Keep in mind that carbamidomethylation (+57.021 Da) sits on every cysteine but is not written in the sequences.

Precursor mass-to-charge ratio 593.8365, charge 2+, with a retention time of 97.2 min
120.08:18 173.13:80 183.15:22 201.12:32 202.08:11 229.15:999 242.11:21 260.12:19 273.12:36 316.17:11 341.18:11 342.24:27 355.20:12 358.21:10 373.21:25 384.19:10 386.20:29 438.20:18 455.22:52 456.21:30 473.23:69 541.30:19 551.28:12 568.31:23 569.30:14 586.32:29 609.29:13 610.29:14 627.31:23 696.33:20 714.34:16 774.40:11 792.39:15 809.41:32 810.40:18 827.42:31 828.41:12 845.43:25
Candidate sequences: {"SLSNAISTALPL": "99%"}
Molecular formula: C52H91N13O18
Mass error: -1.7 ppm
Precursor neutral mass: 1185.658 Da
Order not shown by the fragments: S1-L2, S3-A5, S7-T8, P11-L12
Matched peaks: 229.15 is y2, 342.24 is y3, 201.12 is b2, 473.23 is b5, 586.32 is b6, 774.40 is b8, 845.43 is b9, 384.19 is b4-18, 455.22 is b5-18, 456.21 is b5-17, 568.31 is b6-18, 827.42 is b9-18, 828.41 is b9-17, 173.13 is a2, 202.08 is int(SN), 242.11 is int(STA-18), 260.12 is int(STA), 273.12 is int(SNA), 373.21 is int(AIST), 386.20 is int(LSNA)

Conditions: This one is from Homo sapiens. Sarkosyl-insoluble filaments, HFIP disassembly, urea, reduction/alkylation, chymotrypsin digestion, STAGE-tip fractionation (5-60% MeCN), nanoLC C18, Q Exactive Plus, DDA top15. Proteolytic enzyme: chymotrypsin. Instrument: Q Exactive Plus; fragmentation: HCD.